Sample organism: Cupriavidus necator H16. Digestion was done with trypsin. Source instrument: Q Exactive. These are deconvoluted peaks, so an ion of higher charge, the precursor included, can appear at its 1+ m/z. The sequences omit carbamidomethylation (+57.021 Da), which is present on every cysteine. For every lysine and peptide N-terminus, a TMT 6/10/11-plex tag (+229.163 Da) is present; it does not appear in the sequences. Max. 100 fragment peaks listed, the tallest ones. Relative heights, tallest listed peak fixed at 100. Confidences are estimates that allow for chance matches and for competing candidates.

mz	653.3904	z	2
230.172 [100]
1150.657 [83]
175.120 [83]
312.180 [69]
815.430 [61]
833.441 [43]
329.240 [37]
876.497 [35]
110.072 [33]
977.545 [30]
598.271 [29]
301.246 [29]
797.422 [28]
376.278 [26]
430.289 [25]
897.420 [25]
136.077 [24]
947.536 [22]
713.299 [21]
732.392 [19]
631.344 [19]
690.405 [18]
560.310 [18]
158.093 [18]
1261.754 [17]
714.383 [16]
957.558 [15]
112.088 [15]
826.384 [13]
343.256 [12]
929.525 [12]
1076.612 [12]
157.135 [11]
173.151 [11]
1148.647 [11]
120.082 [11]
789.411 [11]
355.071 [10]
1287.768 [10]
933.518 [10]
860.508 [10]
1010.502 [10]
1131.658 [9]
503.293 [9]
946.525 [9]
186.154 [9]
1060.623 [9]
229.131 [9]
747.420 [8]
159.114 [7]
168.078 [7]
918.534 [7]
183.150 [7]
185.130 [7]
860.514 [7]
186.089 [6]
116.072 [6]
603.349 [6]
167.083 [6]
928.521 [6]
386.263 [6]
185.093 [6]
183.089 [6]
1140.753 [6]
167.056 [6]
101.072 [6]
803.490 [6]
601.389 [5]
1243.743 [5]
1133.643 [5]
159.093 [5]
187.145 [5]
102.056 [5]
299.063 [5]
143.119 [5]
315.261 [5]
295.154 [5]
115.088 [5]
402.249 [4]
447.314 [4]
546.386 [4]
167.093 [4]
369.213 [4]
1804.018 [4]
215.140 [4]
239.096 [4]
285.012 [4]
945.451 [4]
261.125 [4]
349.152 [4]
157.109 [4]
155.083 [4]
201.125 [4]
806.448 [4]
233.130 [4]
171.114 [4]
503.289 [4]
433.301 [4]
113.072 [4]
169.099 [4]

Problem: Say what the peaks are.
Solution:
m/z 112.088: immonium R-NH3
m/z 136.077: immonium Y
m/z 157.109: y1-H2O
m/z 158.093: y1-NH3
m/z 175.120: y1
m/z 229.131: y2-NH3
m/z 230.172: tag ion
m/z 301.246: a1
m/z 329.240: b1
m/z 430.289: b2
m/z 503.293: y5
m/z 631.344: internal-PYLGSL
m/z 690.405: b4
m/z 803.490: b5
m/z 860.508: b6
m/z 876.497: y8
m/z 929.525: b7-H2O
m/z 947.536: b7
m/z 977.545: y9
m/z 1060.623: b8
m/z 1131.658: b9

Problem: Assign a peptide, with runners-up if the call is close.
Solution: VTPYLGSLAR
Match confidence: 99%
Lower-ranked matches: nothing close